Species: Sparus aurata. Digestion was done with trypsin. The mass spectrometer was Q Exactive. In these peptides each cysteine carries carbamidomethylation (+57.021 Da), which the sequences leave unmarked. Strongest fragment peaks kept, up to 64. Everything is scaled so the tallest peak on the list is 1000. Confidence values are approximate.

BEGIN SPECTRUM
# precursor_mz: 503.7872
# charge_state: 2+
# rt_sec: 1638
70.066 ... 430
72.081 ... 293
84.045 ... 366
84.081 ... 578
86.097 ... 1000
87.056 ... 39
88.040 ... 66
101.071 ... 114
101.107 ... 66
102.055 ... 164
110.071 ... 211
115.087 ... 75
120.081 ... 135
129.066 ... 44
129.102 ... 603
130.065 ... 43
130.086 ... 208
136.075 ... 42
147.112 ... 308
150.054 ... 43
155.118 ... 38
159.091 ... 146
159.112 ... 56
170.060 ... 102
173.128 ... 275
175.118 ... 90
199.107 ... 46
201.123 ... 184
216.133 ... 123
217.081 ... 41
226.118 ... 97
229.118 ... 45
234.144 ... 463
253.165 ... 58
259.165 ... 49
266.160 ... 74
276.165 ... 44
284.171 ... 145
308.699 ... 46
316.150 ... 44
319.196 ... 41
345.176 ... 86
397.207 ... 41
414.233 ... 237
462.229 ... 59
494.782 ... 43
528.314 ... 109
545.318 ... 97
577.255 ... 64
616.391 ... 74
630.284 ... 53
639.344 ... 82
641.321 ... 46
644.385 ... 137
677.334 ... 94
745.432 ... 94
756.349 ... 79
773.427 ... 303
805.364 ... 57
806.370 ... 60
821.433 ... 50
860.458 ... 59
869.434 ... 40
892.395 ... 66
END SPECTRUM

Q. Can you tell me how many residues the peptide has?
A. Its length is 8 residues.

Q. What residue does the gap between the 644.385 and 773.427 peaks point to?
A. Here the gap is 129.042, a match for glutamate (E) with its residue mass of 129.043.

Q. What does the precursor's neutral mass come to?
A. The m/z less the proton mass (1.00728), all multiplied by 2, is 1005.560 Da.

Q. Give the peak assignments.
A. 147.11 -> y1 +K, 234.14 -> y2 +S, 545.32 -> b4, 644.39 -> b5 +V, 773.43 -> b6 +E, 860.46 -> b7 +S, 129.10 -> y1-H2O, 130.09 -> y1-NH3, 216.13 -> y2-H2O, 345.18 -> y3-H2O, 253.17 -> b2-NH3, 616.39 -> a5, 745.43 -> a6, 494.78 -> prec-H2O++, 316.15 -> internal VES, 72.08 -> imm V, 84.05 -> imm E-H2O, 84.08 -> imm K-NH3, 86.10 -> imm L/I, 101.07 -> imm Q, 101.11 -> imm K, 102.06 -> imm E, 120.08 -> imm F

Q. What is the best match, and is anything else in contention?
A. IRQFVESK [high, 98%]
Likely interfering peptide: KVADPQLDEEVHK (3+, m/z 503.26): 284.17 -> y2, 414.23 -> b4, 639.34 -> b6, 641.32 -> y5, 756.35 -> y6, 869.43 -> y7